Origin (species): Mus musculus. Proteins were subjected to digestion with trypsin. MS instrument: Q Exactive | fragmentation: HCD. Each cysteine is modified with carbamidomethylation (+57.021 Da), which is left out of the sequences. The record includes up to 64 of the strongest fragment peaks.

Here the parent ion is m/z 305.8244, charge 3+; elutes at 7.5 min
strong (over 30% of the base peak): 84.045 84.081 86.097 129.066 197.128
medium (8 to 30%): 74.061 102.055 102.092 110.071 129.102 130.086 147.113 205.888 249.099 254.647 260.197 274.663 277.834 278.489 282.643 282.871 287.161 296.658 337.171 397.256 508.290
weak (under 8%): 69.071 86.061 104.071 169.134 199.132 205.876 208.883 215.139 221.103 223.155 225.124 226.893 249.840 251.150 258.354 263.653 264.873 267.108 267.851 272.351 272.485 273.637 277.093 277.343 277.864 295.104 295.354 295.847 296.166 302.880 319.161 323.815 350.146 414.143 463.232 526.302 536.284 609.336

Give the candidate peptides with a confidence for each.
* EIM[+15.9949]EHIK [0.98]

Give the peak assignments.
147.113 -> y1 | 74.061 -> y1^2 | 260.197 -> y2 | 397.256 -> y3 | 199.132 -> y3^2 | 526.302 -> y4 | 263.653 -> y4^2 | 337.171 -> y5^2 | 129.102 -> y1-H2O | 130.086 -> y1-NH3 | 508.290 -> y4-H2O | 254.647 -> y4-H2O^2 | 609.336 -> y5-CH4SO | 225.124 -> b2-H2O | 102.055 -> a1 | 215.139 -> a2 | 414.143 -> M[+15.9949]EH internal | 84.045 -> imm E-H2O | 84.081 -> imm K-NH3 | 86.097 -> imm L/I | 110.071 -> imm H

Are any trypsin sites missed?
None present.

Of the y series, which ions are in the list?
y1, y2, y3, y4 and y5.

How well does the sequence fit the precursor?
Computed m/z 305.8250, giving -1.9 ppm error.

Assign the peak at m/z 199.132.
The annotation at m/z 199.132 is y3^2, which stands for the last 3 residues (HIK), charge 2+.